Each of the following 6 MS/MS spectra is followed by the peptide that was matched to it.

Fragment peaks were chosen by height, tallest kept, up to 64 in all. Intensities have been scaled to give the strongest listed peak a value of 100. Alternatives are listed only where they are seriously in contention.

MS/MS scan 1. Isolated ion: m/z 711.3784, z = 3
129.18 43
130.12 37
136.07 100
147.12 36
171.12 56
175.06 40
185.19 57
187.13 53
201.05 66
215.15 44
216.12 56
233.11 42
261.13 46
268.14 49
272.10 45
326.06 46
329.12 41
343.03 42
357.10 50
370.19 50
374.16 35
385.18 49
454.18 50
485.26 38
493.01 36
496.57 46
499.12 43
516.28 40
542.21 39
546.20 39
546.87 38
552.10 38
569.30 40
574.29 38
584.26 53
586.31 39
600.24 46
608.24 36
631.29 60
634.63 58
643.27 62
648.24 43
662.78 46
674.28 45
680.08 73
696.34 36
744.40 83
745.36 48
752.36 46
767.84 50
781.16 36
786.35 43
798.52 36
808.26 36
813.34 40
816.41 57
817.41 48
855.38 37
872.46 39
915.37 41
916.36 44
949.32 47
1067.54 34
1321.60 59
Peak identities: 136.07 is Y immonium; 147.12 is y1; 201.05 is b2; 357.10 is b4; 370.19 is y3-H2O; 516.28 is y4; 569.30 is y9(2+) or b6-NH3; 586.31 is b6; 631.29 is y5; 744.40 is y6; 745.36 is y6+i; 872.46 is y7
Candidates:
1. VTGVNDILPSTYQIDQQIK, probability 0.99
Molecular formula: C94H154N24O32
Calculated monoisotopic mass: 2131.1161 Da
Share of listed intensity explained: 22%
Species: Trichodesmium erythraeum
Stretches of unproven order: V1-T2, G3-V4, N5-D6, I7-Y12, Q16-I18

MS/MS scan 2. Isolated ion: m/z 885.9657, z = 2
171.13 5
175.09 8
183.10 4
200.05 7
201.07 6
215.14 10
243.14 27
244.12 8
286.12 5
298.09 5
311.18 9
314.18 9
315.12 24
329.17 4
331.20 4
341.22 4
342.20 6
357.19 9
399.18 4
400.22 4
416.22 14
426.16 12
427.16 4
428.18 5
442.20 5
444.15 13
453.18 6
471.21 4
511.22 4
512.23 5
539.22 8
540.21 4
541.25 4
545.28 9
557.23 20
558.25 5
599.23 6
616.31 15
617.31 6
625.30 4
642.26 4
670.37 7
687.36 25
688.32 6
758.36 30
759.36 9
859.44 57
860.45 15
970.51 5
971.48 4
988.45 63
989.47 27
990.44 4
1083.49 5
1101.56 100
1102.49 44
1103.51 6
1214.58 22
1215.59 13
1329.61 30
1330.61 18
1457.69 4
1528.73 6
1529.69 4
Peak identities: 175.09 is y1; 215.14 is a2; 243.14 is b2; 314.18 is b3; 399.18 is y3-NH3; 416.22 is y3; 442.20 is b4; 539.22 is b5-H2O; 545.28 is y4; 557.23 is b5; 558.25 is b5+i; 616.31 is y5; 617.31 is y5+i; 642.26 is a6; 687.36 is y6; 688.32 is y6+i; 758.36 is y7; 759.36 is y7+i; 859.44 is y8; 860.45 is y8+i; 970.51 is y9-H2O; 988.45 is y9; 989.47 is y9+i; 1083.49 is y10-H2O; 1101.56 is y10; 1102.49 is y10+i; 1214.58 is y11; 1215.59 is y11+i; 1329.61 is y12; 1330.61 is y12+i; 1457.69 is y13; 1528.73 is y14; 1529.69 is y14+i
Candidates:
1. IEAQDILETAAAELQR, probability 0.99
Molecular formula: C75H127N21O28
Calculated monoisotopic mass: 1769.9159 Da
Share of listed intensity explained: 76%
Species: Trichodesmium erythraeum
Stretches of unproven order: I1-E2, L14-Q15

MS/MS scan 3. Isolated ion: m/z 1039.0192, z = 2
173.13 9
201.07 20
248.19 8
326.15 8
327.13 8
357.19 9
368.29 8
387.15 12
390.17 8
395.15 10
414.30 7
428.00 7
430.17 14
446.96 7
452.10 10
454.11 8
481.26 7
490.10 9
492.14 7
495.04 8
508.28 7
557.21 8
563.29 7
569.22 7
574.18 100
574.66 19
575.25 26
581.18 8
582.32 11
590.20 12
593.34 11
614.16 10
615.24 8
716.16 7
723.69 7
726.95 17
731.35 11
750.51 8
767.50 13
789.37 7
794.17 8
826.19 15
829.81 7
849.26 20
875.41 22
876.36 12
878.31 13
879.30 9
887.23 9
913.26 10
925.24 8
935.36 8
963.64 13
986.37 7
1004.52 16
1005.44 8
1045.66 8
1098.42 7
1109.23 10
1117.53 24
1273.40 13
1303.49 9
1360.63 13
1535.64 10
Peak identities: 173.13 is a2; 201.07 is b2; 248.19 is y2; 557.21 is y5-NH3; 574.18 is y5; 875.41 is y8; 876.36 is y8+i; 986.37 is y9-H2O; 1004.52 is y9; 1005.44 is y9+i; 1117.53 is y10; 1303.49 is y12; 1360.63 is y13
Candidates:
1. ISLDNSSGSVIESTLPNDTK, probability 0.90
Molecular formula: C86H145N23O36
Calculated monoisotopic mass: 2076.0223 Da
Share of listed intensity explained: 33%
Species: Trichodesmium erythraeum
Stretches of unproven order: I1-S2, L3-S7, S9-V10, S13-L15, P16-D18, T19-K20

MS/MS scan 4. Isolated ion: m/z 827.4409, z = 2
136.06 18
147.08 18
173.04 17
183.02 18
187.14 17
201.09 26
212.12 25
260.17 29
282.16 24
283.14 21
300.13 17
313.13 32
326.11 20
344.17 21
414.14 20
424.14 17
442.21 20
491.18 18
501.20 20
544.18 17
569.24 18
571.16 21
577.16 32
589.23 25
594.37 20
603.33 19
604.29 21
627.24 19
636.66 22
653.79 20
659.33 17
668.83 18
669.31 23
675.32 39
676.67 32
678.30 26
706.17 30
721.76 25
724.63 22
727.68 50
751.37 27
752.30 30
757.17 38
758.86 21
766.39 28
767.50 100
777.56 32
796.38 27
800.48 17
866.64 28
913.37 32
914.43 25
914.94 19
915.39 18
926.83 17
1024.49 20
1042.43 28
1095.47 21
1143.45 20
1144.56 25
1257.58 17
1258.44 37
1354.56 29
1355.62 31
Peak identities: 136.06 is Y immonium; 147.08 is y1; 173.04 is a2; 183.02 is b2-H2O; 201.09 is b2; 260.17 is y2; 282.16 is b3-H2O; 300.13 is b3; 603.33 is y5; 727.68 is y12(2+); 766.39 is y6; 913.37 is y7; 1024.49 is y8-H2O; 1042.43 is y8; 1143.45 is y9; 1257.58 is y10; 1354.56 is y11
Candidates:
1. ISVPNTEFYLTEIK, probability 0.99
Molecular formula: C77H120N16O24
Calculated monoisotopic mass: 1652.8661 Da
Share of listed intensity explained: 26%
Species: Trichodesmium erythraeum
Stretches of unproven order: I1-S2, L10-E12

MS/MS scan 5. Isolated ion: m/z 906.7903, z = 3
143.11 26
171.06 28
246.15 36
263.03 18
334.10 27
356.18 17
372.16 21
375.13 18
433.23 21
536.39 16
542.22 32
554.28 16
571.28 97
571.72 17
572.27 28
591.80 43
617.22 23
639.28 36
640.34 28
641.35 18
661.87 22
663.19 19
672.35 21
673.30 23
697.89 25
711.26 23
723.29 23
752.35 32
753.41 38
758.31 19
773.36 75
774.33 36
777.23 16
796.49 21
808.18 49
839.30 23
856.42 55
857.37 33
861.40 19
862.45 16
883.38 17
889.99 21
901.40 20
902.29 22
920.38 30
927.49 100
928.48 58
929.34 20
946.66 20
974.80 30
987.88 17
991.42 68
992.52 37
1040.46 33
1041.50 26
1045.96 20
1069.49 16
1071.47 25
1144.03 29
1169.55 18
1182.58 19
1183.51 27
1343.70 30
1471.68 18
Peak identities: 143.11 is a2; 171.06 is b2; 246.15 is y2; 375.13 is y3; 433.23 is b4; 536.39 is b9(2+); 554.28 is y5-NH3; 571.28 is y5; 672.35 is y6; 773.36 is y7; 774.33 is y7+i; 808.18 is b14(2+); 920.38 is y8; 991.42 is y9; 992.52 is y9+i; 1071.47 is b9; 1144.03 is y20(2+)
Candidates:
1. VAFDPLYQHISTNQIAM[Oxidation]TTPVEAR, probability 0.99
Molecular formula: C120H188N32O38S
Calculated monoisotopic mass: 2717.3483 Da
Share of listed intensity explained: 34%
Species: Trichodesmium erythraeum
Stretches of unproven order: V1-A2, F3-D4, P5-H9, I10-Q14, P20-V21, A23-R24

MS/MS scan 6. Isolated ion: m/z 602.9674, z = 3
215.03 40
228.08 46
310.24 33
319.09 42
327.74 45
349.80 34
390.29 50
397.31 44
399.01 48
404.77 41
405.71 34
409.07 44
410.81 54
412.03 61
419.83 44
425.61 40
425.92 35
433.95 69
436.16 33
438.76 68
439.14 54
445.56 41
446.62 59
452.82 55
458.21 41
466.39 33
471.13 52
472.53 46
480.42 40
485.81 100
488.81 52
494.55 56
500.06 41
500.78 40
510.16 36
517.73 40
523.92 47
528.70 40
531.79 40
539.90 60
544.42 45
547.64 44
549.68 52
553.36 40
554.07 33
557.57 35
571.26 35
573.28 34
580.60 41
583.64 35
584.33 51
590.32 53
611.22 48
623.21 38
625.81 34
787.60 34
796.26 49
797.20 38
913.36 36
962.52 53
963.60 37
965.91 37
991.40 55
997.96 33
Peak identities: 228.08 is b3; 319.09 is y3; 611.22 is y5; 796.26 is y7
Candidates:
1. VGAAKELTGPSGQYEGDK, probability 0.90
Molecular formula: C77H123N21O29
Calculated monoisotopic mass: 1805.8796 Da
Share of listed intensity explained: 6%
Species: Trichodesmium erythraeum
Stretches of unproven order: V1-A3, A4-S11, G12-Q13, Y14-E15, G16-K18

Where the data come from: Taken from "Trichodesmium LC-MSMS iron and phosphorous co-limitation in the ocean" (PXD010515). Taxon: Trichodesmium erythraeum IMS101. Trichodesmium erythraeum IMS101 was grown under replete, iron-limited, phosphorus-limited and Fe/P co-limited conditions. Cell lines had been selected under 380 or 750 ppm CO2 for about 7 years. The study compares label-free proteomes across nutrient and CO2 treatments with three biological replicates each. The peptides result from digestion with trypsin. Data acquired on Orbitrap Fusion. Fragment m/z values are accurate only to about 0.5.